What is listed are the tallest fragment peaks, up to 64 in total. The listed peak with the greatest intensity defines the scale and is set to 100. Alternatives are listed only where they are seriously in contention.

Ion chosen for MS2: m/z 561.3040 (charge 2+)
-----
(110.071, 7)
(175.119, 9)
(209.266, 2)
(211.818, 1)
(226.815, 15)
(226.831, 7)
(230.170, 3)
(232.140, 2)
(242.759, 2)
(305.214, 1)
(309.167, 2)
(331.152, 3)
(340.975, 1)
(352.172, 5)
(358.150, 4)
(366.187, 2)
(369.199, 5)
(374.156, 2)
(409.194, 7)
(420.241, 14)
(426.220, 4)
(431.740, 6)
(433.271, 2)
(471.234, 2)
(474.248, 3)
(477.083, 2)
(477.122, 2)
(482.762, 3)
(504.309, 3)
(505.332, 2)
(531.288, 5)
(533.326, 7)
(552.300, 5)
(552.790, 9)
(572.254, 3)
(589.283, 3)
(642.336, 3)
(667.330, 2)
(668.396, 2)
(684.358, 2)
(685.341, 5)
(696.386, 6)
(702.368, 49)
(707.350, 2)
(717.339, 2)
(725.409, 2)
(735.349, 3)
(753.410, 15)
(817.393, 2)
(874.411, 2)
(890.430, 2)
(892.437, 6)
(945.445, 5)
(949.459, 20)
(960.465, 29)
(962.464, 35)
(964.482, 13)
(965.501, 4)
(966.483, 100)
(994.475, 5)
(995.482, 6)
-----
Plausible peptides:
1. [TMTpro]-DLYGHGR - 99%
Modified residues: a TMTpro tag on the N-terminus
Elemental formula: C43[13C]7H77N13[15N]2O14
Monoisotopic mass: 1120.5950 Da
Error: -1.4 ppm
Share of listed intensity explained: 36%
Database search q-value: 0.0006
Precursor neutral mass: 1120.593 Da
Residues whose order the peaks leave open: none
Identified fragments:
ion	m/z
y1	175.12
y2	232.14
y3	369.20
y4	426.22
y5	589.28
y6	702.37
b1	420.24
b2	533.33
b3	696.39
b4	753.41
b6++	474.25
y3-NH3	352.17
y4-NH3	409.19
y5-NH3	572.25
y6-NH3	685.34
a2	505.33
a3	668.40
a4	725.41
prec-H2O++	552.30
prec-NH3++	552.79
int(YGH)	358.15
int(LYGH)	471.23
H immonium	110.07
tag ion	305.21

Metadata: Proteolysis was carried out with trypsin. The peptides were measured on Orbitrap Fusion Lumos.